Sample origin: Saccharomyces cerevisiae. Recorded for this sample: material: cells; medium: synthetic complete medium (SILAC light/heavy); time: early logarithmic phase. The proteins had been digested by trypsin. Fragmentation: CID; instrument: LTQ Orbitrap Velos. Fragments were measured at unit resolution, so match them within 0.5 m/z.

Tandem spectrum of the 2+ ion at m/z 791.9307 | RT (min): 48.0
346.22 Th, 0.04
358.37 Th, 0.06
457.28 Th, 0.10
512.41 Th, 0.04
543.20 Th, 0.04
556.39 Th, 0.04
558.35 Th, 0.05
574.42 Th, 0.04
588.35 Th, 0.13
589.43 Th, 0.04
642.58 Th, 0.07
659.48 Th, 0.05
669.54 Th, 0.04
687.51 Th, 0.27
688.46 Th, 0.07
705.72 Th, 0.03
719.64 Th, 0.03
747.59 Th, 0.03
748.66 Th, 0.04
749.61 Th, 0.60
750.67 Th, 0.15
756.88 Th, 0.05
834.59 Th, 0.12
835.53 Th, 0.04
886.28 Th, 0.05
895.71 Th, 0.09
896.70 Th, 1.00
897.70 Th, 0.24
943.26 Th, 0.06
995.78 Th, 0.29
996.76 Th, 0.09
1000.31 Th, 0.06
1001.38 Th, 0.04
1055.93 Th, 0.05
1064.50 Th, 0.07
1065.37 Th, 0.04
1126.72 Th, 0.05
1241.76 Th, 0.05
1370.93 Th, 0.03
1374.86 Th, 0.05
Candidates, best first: {"VLEDMVFPTEIVGK[Label:13C(6)]": "90%"}
Chemical formula: C66[13C]6H117N15O22S | Calculated mass: 1581.8420 Da | Intensity explained: 76% | Cleavages seen: 6 of 13 | From protein: Small ribosomal subunit protein eS7B (RPS7B, P48164) | Residues the ladder does not order: V1-L2, P8-K14
Ions assigned: 896.70 is y8 | 749.61 is y7 | 995.78 is y9 | 687.51 is b6 | 897.70 is y8 13C | 750.67 is y7 13C | 588.35 is b5 | 834.59 is b7 | 457.28 is b4 | 996.76 is y9 13C | 688.46 is b6 13C | 1126.72 is y10 | 659.48 is a6 | 1241.76 is y11 | 835.53 is b7 13C | 589.43 is b5 13C | 669.54 is b6-H2O | 1370.93 is y12